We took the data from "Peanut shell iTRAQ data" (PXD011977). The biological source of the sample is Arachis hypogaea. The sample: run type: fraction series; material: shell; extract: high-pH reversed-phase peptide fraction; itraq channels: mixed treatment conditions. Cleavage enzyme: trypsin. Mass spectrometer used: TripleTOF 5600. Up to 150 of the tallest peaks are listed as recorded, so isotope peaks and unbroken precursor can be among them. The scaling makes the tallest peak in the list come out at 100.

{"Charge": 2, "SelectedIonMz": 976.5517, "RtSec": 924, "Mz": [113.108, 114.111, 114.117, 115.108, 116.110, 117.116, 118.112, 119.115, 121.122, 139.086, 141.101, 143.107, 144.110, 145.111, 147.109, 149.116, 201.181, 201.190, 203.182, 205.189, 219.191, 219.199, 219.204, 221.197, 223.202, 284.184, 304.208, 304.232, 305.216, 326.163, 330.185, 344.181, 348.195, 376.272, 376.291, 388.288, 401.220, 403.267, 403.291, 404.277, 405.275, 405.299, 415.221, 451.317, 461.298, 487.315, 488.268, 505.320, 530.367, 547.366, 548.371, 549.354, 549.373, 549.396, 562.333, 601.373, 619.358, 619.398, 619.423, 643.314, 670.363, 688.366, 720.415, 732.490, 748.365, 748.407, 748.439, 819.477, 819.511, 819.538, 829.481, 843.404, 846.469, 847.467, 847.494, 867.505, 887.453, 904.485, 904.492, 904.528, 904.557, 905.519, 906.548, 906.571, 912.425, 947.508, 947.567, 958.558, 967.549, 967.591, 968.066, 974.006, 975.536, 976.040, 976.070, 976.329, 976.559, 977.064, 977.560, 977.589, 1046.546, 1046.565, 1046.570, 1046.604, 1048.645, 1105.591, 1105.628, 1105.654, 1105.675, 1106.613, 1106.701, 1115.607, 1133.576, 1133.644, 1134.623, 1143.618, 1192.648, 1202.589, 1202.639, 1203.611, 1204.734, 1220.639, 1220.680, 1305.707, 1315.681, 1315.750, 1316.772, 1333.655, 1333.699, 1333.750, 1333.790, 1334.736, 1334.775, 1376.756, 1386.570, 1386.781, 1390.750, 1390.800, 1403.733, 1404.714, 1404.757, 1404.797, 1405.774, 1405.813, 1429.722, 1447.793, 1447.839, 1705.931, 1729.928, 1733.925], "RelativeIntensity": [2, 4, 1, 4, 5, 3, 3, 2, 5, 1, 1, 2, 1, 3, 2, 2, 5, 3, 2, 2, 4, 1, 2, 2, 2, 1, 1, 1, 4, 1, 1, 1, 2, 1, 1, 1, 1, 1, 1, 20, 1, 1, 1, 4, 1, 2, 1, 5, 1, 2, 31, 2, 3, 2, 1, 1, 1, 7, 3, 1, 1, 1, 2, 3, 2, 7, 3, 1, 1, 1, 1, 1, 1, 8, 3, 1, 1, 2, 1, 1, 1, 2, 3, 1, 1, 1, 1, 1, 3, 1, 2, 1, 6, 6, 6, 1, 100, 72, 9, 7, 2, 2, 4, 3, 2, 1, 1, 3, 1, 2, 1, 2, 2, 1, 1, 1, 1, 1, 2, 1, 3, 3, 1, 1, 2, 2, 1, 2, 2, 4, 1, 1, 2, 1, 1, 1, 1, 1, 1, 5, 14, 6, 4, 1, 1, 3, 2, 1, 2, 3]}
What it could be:
1. (+304.21)-VTGGEVGAASSLAPK(+304.21) (99%)
Modifications: an iTRAQ 8-plex tag on the N-terminus and an iTRAQ 8-plex tag on K15; Chemical formula: C71[13C]14H146N22[15N]2O27; Cleavages seen: 13 of 14; Precursor neutral mass: 1951.089 Da; Order taken from the database: none
Annotation: 451.32 y1, 548.37 y2, 619.40 y3, 732.49 y4, 819.54 y5, 906.55 y6, 1048.65 y8, 1105.65 y9, 1204.73 y10, 1390.80 y12, 1447.79 y13, 404.28 b1, 505.32 b2, 562.33 b3, 619.36 b4, 748.41 b5, 847.49 b6, 904.49 b7, 1046.57 b9, 1133.64 b10, 1220.64 b11, 1333.75 b12, 1404.76 b13, 1316.77 y11-17, 487.32 b2-18, 601.37 b4-18, 829.48 b6-18, 1115.61 b10-18, 1202.64 b11-18, 1315.75 b12-18, 1386.78 b13-18, 376.29 a1, 720.42 a5, 819.48 a6, 1192.65 a11, 1376.76 a13, 967.55 precursor-18^2, 968.07 precursor-17^2, 976.56 precursor^2, 305.22 cleaved tag, 113.11 reporter, 114.11 reporter, 114.12 reporter, 115.11 reporter, 116.11 reporter, 117.12 reporter, 118.11 reporter, 119.12 reporter, 121.12 reporter, 405.28 b1 13C, 549.37 y2 13C, 977.06 precursor^2 13C, 977.56 precursor^2 13C2, 1334.74 b12 13C, 1334.78 b12 13C, 1405.77 b13 13C